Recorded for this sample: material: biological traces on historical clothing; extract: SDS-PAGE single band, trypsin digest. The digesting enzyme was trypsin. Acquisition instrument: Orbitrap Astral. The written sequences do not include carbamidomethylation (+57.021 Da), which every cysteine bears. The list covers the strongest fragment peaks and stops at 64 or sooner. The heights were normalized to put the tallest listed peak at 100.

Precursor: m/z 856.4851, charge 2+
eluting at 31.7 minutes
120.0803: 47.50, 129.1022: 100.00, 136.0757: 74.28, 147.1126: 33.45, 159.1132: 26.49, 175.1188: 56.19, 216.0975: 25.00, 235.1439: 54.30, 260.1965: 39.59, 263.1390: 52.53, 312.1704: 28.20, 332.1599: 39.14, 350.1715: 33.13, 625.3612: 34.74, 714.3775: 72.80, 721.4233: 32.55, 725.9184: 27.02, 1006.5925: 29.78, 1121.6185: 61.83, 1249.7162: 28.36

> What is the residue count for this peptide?
It has 16 residues.

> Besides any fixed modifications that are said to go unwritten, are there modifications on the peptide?
No modifications to list.

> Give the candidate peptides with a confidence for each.
* YVSLKDTIAGFSGILK (confidence 99%)

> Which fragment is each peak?
147.1126 = y_1, 260.1965 = y_2, 721.4233 = y_7, 1006.5925 = y_10, 1121.6185 = y_11, 1249.7162 = y_12, 625.3612 = y_12++, 263.1390 = b_2, 350.1715 = b_3, 129.1022 = y_1-H2O, 332.1599 = b_3-H2O, 235.1439 = a_2, 120.0803 = imm. F, 136.0757 = imm. Y

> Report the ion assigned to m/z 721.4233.
Identity of m/z 721.4233: y_7 - the last 7 residues (GFSGILK), charge 1+.

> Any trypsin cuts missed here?
Total missed: 1 (after K5).